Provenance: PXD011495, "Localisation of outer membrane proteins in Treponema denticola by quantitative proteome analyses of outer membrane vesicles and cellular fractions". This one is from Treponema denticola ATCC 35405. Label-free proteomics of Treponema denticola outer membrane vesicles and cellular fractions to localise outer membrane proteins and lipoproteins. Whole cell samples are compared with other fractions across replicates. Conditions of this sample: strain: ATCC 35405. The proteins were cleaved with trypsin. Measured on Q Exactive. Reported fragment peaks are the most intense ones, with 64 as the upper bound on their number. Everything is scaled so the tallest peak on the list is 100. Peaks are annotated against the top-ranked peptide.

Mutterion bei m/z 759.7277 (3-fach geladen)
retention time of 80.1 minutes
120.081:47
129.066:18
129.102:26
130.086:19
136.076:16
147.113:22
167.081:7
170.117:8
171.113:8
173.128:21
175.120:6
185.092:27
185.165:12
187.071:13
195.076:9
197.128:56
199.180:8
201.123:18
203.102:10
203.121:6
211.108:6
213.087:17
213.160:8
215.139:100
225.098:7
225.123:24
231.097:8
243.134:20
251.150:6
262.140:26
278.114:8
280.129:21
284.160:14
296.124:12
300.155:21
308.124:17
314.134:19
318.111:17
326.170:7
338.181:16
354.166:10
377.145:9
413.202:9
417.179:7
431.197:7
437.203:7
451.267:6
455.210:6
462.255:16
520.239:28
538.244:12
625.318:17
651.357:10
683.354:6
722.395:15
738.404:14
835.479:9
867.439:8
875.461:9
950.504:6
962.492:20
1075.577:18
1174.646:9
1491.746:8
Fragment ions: 129.102 y1-18, 130.086 y1-17, 136.076 Imm-Y, 147.113 y1, 215.139 a2, 225.123 b2-18, 243.134 b2, 262.140 y2, 300.155 int(LGE), 318.111 int(GEM), 338.181 int(LSH), 354.166 b3-18, 417.179 int(GEMV), 431.197 int(LGEM), 451.267 int(LSHL), 455.210 b4-18, 462.255 y4, 625.318 y5, 738.404 y6, 875.461 y7, 962.492 y8, 1075.577 y9, 1174.646 y10, 1491.746 y13
Shortlist:
1. EIETTVLGEMVLSHLYSIDK, 0.99
Mods: none
Precursor mass error: +0.1 ppm
Share of listed intensity explained: 46%
Observed mass: 2276.161 Da
Order not shown by the fragments: E1-I2, E3-L7, G8-M10, S17-I18